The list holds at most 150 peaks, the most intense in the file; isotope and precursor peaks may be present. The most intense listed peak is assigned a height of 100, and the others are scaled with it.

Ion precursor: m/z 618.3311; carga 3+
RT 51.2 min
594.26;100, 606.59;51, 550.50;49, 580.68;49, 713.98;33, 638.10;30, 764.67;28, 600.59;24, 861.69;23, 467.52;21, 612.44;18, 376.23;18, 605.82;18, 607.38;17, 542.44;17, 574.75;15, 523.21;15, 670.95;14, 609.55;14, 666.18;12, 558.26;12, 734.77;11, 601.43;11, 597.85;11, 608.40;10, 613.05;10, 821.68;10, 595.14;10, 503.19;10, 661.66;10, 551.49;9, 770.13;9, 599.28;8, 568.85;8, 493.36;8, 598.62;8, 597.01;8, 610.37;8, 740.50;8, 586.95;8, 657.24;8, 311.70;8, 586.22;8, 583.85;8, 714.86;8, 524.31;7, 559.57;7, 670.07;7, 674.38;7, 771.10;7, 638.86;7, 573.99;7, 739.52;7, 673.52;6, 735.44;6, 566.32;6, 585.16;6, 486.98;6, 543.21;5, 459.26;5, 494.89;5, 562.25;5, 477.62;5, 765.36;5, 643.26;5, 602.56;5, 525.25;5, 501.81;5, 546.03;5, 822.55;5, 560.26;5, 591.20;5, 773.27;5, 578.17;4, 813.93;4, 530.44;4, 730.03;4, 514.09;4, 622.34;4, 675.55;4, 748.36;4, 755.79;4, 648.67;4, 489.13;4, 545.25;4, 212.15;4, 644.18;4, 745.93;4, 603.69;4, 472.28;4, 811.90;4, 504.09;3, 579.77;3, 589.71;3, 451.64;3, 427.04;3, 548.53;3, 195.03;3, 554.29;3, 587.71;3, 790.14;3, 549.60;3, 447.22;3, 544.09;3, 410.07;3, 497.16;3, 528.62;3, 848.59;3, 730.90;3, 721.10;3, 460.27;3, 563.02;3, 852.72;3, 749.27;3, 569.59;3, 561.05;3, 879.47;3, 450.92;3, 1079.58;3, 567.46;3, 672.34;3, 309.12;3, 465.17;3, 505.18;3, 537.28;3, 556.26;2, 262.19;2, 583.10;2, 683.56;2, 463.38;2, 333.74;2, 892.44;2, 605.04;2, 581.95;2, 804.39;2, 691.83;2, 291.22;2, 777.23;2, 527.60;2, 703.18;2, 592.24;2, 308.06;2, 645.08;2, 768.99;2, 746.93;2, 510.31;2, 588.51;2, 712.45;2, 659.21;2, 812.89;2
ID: NPNTSEPQHLLVM[+15.9949]K[+229.1629] - 99%
Modified residues: oxidation on M13 and a TMT 6/10/11-plex tag on K14 | Chemical formula: C77[13C]4H134N21[15N]O25S | Theoretical neutral mass: 1851.9716 Da | Precursor error: -0.1 ppm | Backbone bonds with an ion: 11 of 13 | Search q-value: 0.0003 | Protein: Sodium/potassium-transporting ATPase subunit alpha-1 (ATP1A1, P05023) | Neutral mass: 1851.971 Da
Assignments: 212.15 is b2, 376.23 is y1, 493.36 is y6(2+), 503.19 is b9(2+), 523.21 is y2, 580.68 is y13(3+), 605.82 is y8(2+), 612.44 is p-18(3+), 622.34 is y3, 643.26 is b6, 666.18 is b12(2+), 713.98 is y10(2+), 735.44 is y4, 764.67 is y11(2+), 821.68 is y12(2+), 848.59 is y5

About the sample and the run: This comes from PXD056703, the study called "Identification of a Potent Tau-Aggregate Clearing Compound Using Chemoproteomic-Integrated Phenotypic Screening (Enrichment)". The sample analysed here came from Homo sapiens. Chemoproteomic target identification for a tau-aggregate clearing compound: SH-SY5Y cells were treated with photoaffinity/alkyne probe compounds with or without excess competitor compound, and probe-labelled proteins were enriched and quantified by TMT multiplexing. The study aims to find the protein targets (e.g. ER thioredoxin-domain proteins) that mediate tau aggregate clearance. The sample: strain: SH-SY5Y; material: cell lysate; extract: streptavidin enrichment of probe-labelled proteins. The proteins had been digested by trypsin. The fragmentation method was CID, and the measurements were made on Orbitrap Fusion Lumos. Low-resolution MS/MS; allow 0.5 m/z on fragment masses.